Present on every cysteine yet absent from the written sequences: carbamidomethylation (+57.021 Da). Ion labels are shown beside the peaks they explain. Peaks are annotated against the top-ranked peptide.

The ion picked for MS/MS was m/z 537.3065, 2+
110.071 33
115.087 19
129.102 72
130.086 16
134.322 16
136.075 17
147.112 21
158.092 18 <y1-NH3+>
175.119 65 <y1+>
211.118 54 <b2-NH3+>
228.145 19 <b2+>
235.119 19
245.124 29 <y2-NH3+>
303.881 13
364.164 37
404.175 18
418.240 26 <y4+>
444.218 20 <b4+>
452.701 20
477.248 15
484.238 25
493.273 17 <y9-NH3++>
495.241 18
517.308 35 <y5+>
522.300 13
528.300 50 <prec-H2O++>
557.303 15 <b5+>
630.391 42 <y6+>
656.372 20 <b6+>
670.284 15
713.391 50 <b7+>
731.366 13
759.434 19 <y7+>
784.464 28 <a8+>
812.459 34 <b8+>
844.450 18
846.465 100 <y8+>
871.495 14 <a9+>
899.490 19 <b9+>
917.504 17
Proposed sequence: ARSEIVGVSR
Confidence: confident, 99%
Mods: none | Bond coverage: 8 of 9 | Taxon: Homo sapiens | Specificity: one end was not made by the enzyme

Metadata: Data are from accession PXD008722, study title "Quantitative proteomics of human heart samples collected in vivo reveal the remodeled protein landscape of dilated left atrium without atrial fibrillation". The specimen is from Homo sapiens. Enzyme used for proteolysis: trypsin. These are HCD spectra acquired on Q Exactive.